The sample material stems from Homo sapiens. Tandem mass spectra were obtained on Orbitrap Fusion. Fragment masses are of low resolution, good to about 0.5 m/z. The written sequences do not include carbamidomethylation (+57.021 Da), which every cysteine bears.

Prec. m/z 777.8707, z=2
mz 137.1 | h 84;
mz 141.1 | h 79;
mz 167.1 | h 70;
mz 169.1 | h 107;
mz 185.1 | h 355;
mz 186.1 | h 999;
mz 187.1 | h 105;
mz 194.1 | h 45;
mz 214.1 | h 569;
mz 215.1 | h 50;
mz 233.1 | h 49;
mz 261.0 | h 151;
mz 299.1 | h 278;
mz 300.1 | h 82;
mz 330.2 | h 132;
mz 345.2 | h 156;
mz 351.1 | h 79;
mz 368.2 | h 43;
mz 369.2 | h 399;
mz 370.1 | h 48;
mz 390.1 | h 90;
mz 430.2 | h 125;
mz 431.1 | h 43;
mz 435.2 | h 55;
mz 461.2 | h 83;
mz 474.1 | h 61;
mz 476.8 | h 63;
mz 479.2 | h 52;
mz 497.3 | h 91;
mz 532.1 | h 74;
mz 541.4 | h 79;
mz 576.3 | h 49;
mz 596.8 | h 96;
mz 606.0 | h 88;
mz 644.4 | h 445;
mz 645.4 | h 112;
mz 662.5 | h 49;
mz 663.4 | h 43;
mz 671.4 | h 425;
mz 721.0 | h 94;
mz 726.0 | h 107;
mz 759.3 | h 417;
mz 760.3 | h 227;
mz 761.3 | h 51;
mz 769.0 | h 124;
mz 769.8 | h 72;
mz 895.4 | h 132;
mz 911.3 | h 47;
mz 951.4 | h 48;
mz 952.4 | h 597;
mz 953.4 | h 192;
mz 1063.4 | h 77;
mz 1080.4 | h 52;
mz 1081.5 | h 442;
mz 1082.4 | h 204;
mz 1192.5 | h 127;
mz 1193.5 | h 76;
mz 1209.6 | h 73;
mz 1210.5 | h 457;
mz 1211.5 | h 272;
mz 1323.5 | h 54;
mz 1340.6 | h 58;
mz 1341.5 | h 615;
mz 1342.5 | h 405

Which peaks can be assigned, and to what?
y1+ at 185.1, y3+ at 369.2, y4+ at 497.3, y5+ at 644.4, y6+ at 759.3, y7+ at 895.4, y8+ at 952.4, y8++ at 476.8, y9+ at 1081.5, y9++ at 541.4, y10+ at 1210.5, y10++ at 606.0, y11+ at 1341.5, y11++ at 671.4, y12++ at 721.0, b2+ at 214.1, b3+ at 345.2, b4+ at 474.1, b8+ at 911.3, y1-H2O+ at 167.1, y3-H2O+ at 351.1, y4-H2O+ at 479.2, y9-H2O+ at 1063.4, y10-H2O+ at 1192.5, y10-H2O++ at 596.8, y11-H2O+ at 1323.5, a2+ at 186.1, p-H2O++ at 769.0, y3+ M+1 at 370.1, y5+ M+1 at 645.4, y6+ M+1 at 760.3, y8+ M+1 at 953.4, y9+ M+1 at 1082.4, y10+ M+1 at 1211.5, y11+ M+1 at 1342.5

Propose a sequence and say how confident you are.
  NVMEEGK(+8)DFQPSR(+10) (confidence 99%)

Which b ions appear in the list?
b2, b3, b4 and b8.

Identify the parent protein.
Coatomer subunit beta' (COPB2, P35606), residues 834 to 846.

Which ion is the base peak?
That's a2+ at m/z 186.1, in other words the first 2 residues (NV), charge 1+, minus CO.

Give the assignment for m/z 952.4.
The peak at m/z 952.4 belongs to y8+, i.e. the last 8 residues (GKDFQPSR), charge 1+.